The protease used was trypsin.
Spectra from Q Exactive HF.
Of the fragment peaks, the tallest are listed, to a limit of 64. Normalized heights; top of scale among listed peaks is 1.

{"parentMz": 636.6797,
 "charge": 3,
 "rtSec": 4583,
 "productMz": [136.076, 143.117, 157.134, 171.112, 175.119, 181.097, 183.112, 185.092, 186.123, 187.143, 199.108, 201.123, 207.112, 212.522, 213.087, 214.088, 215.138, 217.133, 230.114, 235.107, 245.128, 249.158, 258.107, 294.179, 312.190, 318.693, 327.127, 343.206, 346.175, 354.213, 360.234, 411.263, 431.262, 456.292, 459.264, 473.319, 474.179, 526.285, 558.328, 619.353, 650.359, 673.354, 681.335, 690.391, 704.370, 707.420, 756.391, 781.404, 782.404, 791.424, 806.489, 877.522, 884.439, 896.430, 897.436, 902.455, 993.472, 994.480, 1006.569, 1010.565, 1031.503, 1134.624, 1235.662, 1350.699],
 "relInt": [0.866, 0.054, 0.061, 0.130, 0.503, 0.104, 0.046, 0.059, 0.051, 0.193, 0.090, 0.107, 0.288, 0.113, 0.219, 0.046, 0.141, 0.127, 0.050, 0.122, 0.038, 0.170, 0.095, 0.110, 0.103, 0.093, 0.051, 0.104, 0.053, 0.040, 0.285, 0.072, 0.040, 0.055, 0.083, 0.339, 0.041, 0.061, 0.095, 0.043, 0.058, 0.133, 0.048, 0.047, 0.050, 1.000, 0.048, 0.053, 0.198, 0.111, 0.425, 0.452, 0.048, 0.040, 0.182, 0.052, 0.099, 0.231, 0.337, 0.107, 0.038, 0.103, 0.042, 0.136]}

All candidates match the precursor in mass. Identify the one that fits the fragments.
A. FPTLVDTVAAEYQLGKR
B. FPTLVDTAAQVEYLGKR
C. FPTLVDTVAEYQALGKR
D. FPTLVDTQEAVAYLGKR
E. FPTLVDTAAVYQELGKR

Which one? D, FPTLVDTQEAVAYLGKR.

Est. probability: 99%
Labelled peaks: Imm-Y at 136.08; internal-AV-CO at 143.12; internal-AV at 171.11; y(1) at 175.12; internal-PT-H2O at 181.10; internal-GK at 186.12; internal-TL-CO at 187.14; internal-PT at 199.11; internal-AY-CO at 207.11; internal-TL at 215.14; a(2) at 217.13; internal-TQ at 230.11; internal-AY at 235.11; b(2) at 245.13; internal-QE at 258.11; internal-PTL-H2O at 294.18; internal-PTL at 312.19; y(5)++ at 318.69; y(3)-NH3 at 343.21; b(3) at 346.18; y(6)++ at 354.21; y(3) at 360.23; internal-PTLV at 411.26; a(4) at 431.26; y(4)-NH3 at 456.29; b(4) at 459.26; y(4) at 473.32; internal-DTQE at 474.18; internal-PTLVD at 526.29; b(5) at 558.33; y(5)-NH3 at 619.35; b(6) at 673.35; y(6)-NH3 at 690.39; y(6) at 707.42; b(7)-H2O at 756.39; y(7) at 806.49; y(8) at 877.52; b(8) at 902.46; y(9) at 1006.57; b(9) at 1031.50; y(10) at 1134.62; y(11) at 1235.66; y(12) at 1350.70